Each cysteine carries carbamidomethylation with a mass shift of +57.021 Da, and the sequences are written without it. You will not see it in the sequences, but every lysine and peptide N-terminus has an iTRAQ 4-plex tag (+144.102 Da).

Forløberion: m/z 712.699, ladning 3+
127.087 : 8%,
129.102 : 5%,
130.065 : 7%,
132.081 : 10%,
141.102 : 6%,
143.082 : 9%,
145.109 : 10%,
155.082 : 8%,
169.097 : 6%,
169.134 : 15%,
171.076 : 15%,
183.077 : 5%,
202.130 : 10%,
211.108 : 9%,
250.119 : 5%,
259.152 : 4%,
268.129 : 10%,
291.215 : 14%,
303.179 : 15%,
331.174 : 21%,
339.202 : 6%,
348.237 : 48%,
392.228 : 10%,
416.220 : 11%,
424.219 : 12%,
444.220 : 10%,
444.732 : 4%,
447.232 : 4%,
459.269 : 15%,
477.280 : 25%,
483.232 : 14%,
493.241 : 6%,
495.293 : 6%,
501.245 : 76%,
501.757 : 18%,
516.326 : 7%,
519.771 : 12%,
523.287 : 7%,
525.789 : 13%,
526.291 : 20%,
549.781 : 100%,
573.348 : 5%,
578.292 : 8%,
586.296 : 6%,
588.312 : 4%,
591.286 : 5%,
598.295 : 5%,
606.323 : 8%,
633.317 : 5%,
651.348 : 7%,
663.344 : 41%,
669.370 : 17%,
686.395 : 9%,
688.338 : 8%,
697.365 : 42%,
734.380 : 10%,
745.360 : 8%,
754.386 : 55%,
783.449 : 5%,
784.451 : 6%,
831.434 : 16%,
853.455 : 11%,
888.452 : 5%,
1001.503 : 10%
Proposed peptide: GEP[+15.9949]GPVGVQGPP[+15.9949]GPAGEEGK
Match confidence: highly likely
Also possible: none
Modifications: oxidation on P3 and oxidation on P12
Elemental formula: C86[13C]6H146N24[15N]2O32
Bond coverage: 19 of 19
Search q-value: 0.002
Taxon: Homo sapiens
Observed mass: 2135.075 Da
Residues the ladder does not order: none
Identified fragments:
127.09 → int. GP-28
141.10 → int. PA-28
143.08 → int. P[+15.9949]G-28
145.11 → whole tag
155.08 → int. GP
169.10 → int. PA
171.08 → int. P[+15.9949]G
202.13 → b1
211.11 → int. PP[+15.9949]
268.13 → int. P[+15.9949]GP
291.22 → y1
303.18 → a2
331.17 → b2
348.24 → y2
416.22 → y7^2
424.22 → int. P[+15.9949]GPVG
444.22 → b3
444.73 → y8^2
459.27 → y3-18
477.28 → y3
483.23 → b4-18
493.24 → int. PP[+15.9949]GPAG
501.25 → b4
523.29 → int. P[+15.9949]GPVGV
549.78 → y10^2
578.29 → y11^2
588.31 → y4-18
598.30 → b5
606.32 → y4
633.32 → y12-18^2
663.34 → y5
669.37 → a6
697.37 → b6
734.38 → y6
754.39 → b7
831.43 → y7
853.46 → b8
888.45 → y8
1001.50 → y9

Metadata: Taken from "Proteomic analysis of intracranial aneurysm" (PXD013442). The specimen is from Homo sapiens. Sample conditions: material: brain vessel tissue; groups in itraq mix: control and three intracranial aneurysm subgroups (pooled). Proteins were proteolysed with trypsin. Fragmentation: HCD; instrument: LTQ Orbitrap.